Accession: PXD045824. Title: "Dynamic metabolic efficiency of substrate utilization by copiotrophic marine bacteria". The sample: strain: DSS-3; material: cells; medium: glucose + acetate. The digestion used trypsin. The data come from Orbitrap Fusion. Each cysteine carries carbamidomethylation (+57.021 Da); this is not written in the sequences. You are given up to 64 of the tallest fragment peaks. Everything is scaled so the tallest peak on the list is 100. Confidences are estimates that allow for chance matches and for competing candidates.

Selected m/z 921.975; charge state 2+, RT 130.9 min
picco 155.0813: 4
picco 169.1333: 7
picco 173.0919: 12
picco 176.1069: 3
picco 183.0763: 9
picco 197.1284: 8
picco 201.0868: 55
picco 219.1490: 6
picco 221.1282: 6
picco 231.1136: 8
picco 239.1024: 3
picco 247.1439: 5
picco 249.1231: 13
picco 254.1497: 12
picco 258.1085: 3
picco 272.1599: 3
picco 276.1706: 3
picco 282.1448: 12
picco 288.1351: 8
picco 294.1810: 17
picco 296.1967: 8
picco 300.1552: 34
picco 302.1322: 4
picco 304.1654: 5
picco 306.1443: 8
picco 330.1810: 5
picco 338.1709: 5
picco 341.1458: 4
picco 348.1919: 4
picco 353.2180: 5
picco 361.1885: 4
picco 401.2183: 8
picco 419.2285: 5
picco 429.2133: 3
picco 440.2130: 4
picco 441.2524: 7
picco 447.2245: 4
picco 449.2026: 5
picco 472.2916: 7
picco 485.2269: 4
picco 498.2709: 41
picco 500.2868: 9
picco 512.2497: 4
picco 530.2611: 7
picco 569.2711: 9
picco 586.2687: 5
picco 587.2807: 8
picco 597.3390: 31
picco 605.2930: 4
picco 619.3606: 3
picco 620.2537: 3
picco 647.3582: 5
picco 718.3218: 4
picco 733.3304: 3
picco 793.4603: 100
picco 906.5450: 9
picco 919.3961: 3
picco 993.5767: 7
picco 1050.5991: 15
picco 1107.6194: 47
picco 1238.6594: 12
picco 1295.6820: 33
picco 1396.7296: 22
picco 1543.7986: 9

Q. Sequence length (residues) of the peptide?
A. The peptide has 18 residues.

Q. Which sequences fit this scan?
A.
#1 EAVFTGMGGSIPVVGFFK (firm)

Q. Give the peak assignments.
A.
y2: 294.1810
y3: 441.2524
y4: 498.2709
y5: 597.3390
y7: 793.4603
y8: 906.5450
y9: 993.5767
y10: 1050.5991
y11: 1107.6194
y12: 1238.6594
y13: 1295.6820
y14: 1396.7296
y15: 1543.7986
b2: 201.0868
b3: 300.1552
b4: 447.2245
b6: 605.2930
y2-H2O: 276.1706
b2-H2O: 183.0763
b3-H2O: 282.1448
b4-H2O: 429.2133
b5-H2O: 530.2611
b6-H2O: 587.2807
b7-H2O: 718.3218
b10-H2O: 919.3961
a2: 173.0919
a3: 272.1599
a4: 419.2285
int(PV-CO): 169.1333
int(PV): 197.1284
int(VF-CO): 219.1490
int(FT-CO): 221.1282
int(FT-H2O): 231.1136
int(VF): 247.1439
int(FT): 249.1231
int(FTG-H2O): 288.1351
int(PVV): 296.1967
int(VGF): 304.1654
int(FTG): 306.1443
int(VFT-H2O): 330.1810
int(VFT): 348.1919
int(PVVG): 353.2180
int(PVVGF): 500.2868
int(PVVGFF): 647.3582